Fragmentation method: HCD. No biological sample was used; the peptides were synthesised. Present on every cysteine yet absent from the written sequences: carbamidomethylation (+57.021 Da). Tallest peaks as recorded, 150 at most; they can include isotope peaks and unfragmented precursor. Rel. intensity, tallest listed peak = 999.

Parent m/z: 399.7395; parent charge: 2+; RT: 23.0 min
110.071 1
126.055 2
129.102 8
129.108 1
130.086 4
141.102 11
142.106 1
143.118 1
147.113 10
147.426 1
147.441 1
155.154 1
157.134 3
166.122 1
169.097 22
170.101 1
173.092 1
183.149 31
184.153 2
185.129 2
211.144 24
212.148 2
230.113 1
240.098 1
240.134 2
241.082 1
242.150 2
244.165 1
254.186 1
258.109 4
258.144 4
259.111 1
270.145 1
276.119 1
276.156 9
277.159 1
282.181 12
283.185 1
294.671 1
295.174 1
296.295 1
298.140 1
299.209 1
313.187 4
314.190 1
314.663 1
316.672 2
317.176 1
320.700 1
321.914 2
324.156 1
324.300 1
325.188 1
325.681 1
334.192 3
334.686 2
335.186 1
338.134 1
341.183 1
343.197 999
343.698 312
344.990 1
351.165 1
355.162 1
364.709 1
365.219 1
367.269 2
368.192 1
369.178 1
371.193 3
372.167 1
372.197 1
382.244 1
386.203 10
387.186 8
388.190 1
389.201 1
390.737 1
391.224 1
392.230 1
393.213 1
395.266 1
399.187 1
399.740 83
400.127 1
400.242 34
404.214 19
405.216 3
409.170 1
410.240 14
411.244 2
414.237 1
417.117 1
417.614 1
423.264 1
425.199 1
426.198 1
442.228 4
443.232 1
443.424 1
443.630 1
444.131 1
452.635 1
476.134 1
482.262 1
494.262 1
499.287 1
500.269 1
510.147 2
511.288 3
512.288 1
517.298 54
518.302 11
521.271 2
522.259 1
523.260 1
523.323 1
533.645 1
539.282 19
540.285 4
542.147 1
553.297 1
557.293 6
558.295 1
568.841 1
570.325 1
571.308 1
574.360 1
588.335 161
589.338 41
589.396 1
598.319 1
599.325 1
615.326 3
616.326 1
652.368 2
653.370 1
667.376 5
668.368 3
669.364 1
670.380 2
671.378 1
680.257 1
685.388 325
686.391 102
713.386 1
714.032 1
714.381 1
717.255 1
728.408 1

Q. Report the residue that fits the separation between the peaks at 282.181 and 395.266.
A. The observed gap, 113.085, agrees with the residue mass of leucine or isoleucine (L/I), 113.084.

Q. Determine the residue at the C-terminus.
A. Lysine [K].

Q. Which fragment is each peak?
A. y1 = 147.113, y2 = 276.156, y3 = 404.214, y4 = 517.298, y5 = 588.335, y5^2 = 294.671, y6 = 685.388, y6^2 = 343.197, b2 = 211.144, b3 = 282.181, b4 = 395.266, b5 = 523.323, b6 = 652.368, y1-H2O = 129.102, y1-NH3 = 130.086, y2-H2O = 258.144, y3-H2O = 386.203, y3-NH3 = 387.186, y4-H2O = 499.287, y4-NH3 = 500.269, y5-H2O = 570.325, y5-NH3 = 571.308, y6-H2O = 667.376, y6-NH3 = 668.368, y6-H2O^2 = 334.192, y6-NH3^2 = 334.686, a2 = 183.149, a3 = 254.186, a4 = 367.269, prec-H2O^2 = 390.737, prec-NH3^2 = 391.224, prec^2 = 399.740, internal PA-CO = 141.102, internal AI-CO = 157.134, internal PA = 169.097, internal AI = 185.129, internal QE-CO = 230.113, internal QE-H2O = 240.098, internal IQ = 242.150, internal QE = 258.109, internal AIQ = 313.187, internal IQE = 371.193, internal PAIQ = 410.240, internal AIQE = 442.228, internal PAIQE = 539.282, internal PA-CO+i = 142.106, internal PA+i = 170.101, a2+i = 184.153, b2+i = 212.148, internal QE+i = 259.111, y2+i = 277.159, b3+i = 283.185, y5^2+i = 295.174, internal AIQ+i = 314.190, y6-NH3^2+i = 335.186, y6^2+i = 343.698, internal IQE+i = 372.197, y3-NH3+i = 388.190, prec^2+i = 400.242, y3+i = 405.216, internal PAIQ+i = 411.244, internal AIQE+i = 443.232, y4+i = 518.302, internal PAIQE+i = 540.285, y5+i = 589.338, b6+i = 653.370, y6+i = 686.391

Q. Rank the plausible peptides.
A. IPAIQEK [secure, 99%]

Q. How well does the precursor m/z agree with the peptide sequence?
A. The computed m/z is 399.7396; the error is therefore -0.3 ppm.

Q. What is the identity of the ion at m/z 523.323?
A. The ion at m/z 523.323 is b5, corresponding to the first 5 residues (IPAIQ), charge 1+.

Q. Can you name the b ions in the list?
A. b2, b3, b4, b5 and b6.

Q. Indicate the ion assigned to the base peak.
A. mz=343.197; ion=y6^2; description=the last 6 residues (PAIQEK), charge 2+